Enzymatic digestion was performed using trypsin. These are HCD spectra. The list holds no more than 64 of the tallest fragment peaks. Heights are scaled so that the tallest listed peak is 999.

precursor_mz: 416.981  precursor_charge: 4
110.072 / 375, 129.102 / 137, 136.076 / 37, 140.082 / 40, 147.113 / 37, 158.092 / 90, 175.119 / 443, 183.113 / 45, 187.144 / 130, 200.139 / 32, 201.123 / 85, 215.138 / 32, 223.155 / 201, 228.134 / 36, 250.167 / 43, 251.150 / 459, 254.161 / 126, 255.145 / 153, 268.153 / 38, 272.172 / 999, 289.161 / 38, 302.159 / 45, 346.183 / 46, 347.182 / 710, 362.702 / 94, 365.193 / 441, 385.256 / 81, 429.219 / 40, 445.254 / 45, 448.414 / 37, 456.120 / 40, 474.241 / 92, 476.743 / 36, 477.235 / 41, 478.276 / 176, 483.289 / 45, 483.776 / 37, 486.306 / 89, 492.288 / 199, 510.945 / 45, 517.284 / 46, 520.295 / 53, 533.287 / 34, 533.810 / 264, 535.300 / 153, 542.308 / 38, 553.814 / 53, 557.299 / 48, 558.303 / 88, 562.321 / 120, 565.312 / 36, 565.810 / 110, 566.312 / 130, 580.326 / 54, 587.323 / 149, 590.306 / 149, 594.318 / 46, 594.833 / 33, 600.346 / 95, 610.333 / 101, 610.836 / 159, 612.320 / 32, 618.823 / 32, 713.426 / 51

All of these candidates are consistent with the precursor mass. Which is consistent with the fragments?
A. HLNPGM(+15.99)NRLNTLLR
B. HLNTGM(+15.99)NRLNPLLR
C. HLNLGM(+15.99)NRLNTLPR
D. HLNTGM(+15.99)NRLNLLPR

Final answer: C, HLNLGM(+15.99)NRLNTLPR. How many b and y ions does each candidate match? 3 for A, 4 for B, 17 for C and 6 for D.

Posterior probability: 0.99
Peak annotations: 272.17: y2 | 347.18: b3-H2O | 251.15: b2 | 175.12: y1 | 365.19: b3 | 110.07: immonium H | 533.81: y9-CH4SO^2 | 223.16: a2 | 492.29: y8^2 | 478.28: b4 | 255.15: y2-NH3 | 535.30: b5 | 590.31: b10^2 | 566.31: y9^2+i | 187.14: internal TL-CO | 254.16: y2-H2O | 562.32: y10-CH4SO^2 | 565.81: y9^2 | 600.35: y5 | 158.09: y1-NH3 | 486.31: y4 | 385.26: y3 | 713.43: y6 | 557.30: y9-NH3^2 | 594.32: y10^2 | 517.28: b5-H2O | 483.29: y8-H2O^2 | 268.15: b5^2 | 483.78: y8-NH3^2 | 228.13: internal LN | 476.74: b8^2 | 533.29: b9^2 | 200.14: internal LN-CO | 215.14: internal TL